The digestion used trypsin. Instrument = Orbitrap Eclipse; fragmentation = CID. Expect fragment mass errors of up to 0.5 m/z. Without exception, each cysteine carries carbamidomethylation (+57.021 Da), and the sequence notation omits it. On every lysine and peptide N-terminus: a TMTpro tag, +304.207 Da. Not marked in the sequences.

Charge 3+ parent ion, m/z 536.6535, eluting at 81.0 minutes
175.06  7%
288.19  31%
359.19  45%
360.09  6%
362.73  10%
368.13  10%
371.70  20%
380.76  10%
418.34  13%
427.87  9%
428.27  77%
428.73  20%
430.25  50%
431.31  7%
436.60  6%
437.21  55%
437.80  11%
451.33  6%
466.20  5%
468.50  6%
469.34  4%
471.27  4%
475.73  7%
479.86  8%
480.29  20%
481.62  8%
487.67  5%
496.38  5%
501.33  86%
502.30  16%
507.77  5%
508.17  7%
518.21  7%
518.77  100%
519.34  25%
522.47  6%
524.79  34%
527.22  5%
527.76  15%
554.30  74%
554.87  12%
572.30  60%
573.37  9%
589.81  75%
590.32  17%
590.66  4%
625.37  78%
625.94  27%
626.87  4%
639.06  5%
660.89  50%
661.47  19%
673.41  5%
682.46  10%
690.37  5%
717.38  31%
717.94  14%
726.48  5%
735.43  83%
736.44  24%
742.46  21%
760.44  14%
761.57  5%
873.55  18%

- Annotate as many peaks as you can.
  518.77 = b(7)^2+, 501.33 = y(5), 735.43 = y(7), 625.37 = b(10)^2+, 428.27 = b(6)-H2O^2+, 589.81 = b(9)^2+, 554.30 = b(8)^2+, 572.30 = y(6), 437.21 = b(6)^2+, 660.89 = b(11)^2+, 430.25 = y(4), 359.19 = y(3), 288.19 = y(2), 717.38 = b(12)^2+, 736.44 = y(7) 13C, 742.46 = b(5)-H2O, 873.55 = b(6), 502.30 = y(5) 13C, 760.44 = b(5), 418.34 = b(1), 368.13 = y(7)^2+, 380.76 = b(5)^2+, 573.37 = y(6) 13C, 175.06 = y(1), 431.31 = y(4) 13C, 360.09 = y(3) 13C, 468.50 = y(9)^2+, 761.57 = b(5) 13C, 673.41 = b(4)

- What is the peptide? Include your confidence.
  1) LPASSLYAAAALR (99%)

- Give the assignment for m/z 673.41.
  The peak at m/z 673.41 is the ion b(4), which here means the first 4 residues (LPAS), charge 1+.

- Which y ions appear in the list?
  y1, y2, y3, y4, y5, y6, y7 and y9.